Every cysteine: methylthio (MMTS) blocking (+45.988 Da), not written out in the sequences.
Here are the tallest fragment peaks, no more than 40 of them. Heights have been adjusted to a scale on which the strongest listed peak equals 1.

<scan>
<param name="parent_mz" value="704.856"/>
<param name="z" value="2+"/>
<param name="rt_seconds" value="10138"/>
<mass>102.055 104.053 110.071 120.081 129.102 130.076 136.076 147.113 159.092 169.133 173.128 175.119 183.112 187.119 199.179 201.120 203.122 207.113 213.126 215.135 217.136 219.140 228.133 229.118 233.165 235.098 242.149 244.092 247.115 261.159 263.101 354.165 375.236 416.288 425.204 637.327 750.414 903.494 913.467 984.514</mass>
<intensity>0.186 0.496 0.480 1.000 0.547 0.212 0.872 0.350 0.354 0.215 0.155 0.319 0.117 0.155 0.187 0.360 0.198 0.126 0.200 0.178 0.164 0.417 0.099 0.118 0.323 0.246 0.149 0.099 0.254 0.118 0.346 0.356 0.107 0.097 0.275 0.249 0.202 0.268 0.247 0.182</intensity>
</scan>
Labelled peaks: 102.055 -> imm(E); 120.081 -> imm(F); 136.076 -> imm(Y); 175.119 -> y1+; 354.165 -> b3+; 375.236 -> y3+; 425.204 -> b4+; 637.327 -> y5+; 750.414 -> y6+; 913.467 -> y7+; 984.514 -> y8+
Ranking:
1. [Gln->pyro-Glu]-QELAAYIFDTVR, probability 0.99
Mods: cyclisation to pyroglutamate on the N-terminus; Elemental formula: C65H97N15O20; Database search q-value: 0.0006; Source protein: GB1/RHD3-type G domain-containing protein (GBP4L, A0A8V1ADN6); Position in protein: 660-671; Observed mass: 1407.697 Da; Order taken from the database: Q1-L3, F8-D9, T10-V11

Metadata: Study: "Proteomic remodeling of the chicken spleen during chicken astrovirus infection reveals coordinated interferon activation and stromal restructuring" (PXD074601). Sampled organism(s): Gallus gallus. Experimental condition: strain: specific-pathogen-free White Leghorn; material: spleen; time: 4 days post-infection. Peptides were generated by digestion with trypsin. Acquired on Q Exactive.